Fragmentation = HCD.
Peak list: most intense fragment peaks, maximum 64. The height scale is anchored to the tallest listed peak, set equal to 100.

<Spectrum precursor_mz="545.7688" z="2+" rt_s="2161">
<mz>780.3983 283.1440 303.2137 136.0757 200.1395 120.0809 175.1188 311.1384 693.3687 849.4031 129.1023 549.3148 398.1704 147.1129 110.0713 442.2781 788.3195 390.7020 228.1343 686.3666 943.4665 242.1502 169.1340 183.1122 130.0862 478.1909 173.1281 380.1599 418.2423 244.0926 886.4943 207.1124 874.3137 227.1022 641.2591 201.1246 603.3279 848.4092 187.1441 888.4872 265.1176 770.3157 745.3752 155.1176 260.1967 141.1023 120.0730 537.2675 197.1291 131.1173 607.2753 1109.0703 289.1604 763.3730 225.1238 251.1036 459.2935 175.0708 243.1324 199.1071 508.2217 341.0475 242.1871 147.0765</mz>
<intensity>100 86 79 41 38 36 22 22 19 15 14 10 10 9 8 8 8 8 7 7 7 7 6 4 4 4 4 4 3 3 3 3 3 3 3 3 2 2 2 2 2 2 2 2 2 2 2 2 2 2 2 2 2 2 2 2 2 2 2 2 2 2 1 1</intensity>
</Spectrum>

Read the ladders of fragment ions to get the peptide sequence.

Given a precursor m/z of 545.7688 and a charge of 2+, the neutral mass equals 1089.523 Da.

y-ion ladder, read starting at the C-terminus, from H2O plus a proton (19.018):
y1 175.1188: +156.1010 = R
y2 303.2137: +128.0949 = K
y3 418.2423: +115.0286 = D
y5 693.3687: +275.1264 = a gap that fits F + Q, or K + M(+15.99) (order open)
y6 780.3983: +87.0296 = S
y7 943.4665: +163.0682 = Y
Going from the last y ion to the whole peptide (MH+): 147.06 = F

The b-ion series, read from the N-terminus, with a start of 1.007 (one proton):
b2 311.1384: +310.1311 = a gap that fits F + Y (order open)
b3 398.1704: +87.0320 = S
b(n) 788.3195: +390.1491 = an unread stretch
Mass difference, last b ion to MH+ minus H2O: 284.20 = a gap that fits K + R (order open)

Combined: FYS[275.1264 Da]DKR. These steps give only the mass of each gap.

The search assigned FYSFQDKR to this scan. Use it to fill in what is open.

275.1264 = FQ (calculated 275.127)
Peptide mass: 1089.524 Da (calculated).

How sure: 0.99
What each peak is: 780.3983 = y6; 283.1440 = a2; 303.2137 = y2; 136.0757 = Imm-Y; 120.0809 = Imm-F; 175.1188 = y1; 311.1384 = b2; 693.3687 = y5; 398.1704 = b3; 788.3195 = b6; 390.7020 = y6^2; 943.4665 = y7; 478.1909 = int. SFQD; 380.1599 = b3-H2O; 418.2423 = y3; 244.0926 = int. QD; 770.3157 = b6-H2O; 763.3730 = y6-NH3; 251.1036 = int. YS